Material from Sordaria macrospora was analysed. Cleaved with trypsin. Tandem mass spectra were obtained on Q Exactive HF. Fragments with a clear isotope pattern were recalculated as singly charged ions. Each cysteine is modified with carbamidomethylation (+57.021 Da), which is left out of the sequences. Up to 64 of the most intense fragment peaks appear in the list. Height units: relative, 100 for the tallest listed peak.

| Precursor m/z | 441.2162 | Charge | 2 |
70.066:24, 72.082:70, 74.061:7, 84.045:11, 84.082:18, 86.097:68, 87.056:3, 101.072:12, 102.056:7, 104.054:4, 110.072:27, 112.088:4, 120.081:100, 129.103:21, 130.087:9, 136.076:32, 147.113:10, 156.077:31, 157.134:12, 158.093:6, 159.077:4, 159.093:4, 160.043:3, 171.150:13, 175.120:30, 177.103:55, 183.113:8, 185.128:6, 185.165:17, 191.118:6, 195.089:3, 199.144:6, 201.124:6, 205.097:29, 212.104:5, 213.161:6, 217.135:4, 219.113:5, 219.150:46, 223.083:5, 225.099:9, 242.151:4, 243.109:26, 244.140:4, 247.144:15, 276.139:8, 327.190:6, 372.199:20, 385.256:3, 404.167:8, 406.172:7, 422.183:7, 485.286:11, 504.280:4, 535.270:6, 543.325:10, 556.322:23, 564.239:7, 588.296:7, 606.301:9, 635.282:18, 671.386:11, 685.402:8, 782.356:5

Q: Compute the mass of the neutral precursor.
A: 880.418 Da; that is (m/z − 1.00728) times 2.

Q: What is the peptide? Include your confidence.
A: VFASAYSH
ID confidence: good, 90%

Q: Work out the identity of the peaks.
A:
156.077: y1
243.109: y2
406.172: y3
564.239: y5
635.282: y6
782.356: y7
247.144: b2
225.099: y2-H2O
219.150: a2
159.077: internal AS
191.118: internal FA-CO
219.113: internal FA
72.082: immonium V
110.072: immonium H
120.081: immonium F
136.076: immonium Y

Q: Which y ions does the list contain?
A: y1, y2, y3, y5, y6 and y7.

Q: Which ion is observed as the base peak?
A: Identity of m/z 120.081: immonium F - the immonium ion of phenylalanine.

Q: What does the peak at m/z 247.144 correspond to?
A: The ion b2 gives the peak at m/z 247.144; it corresponds to the first 2 residues (VF), charge 1+.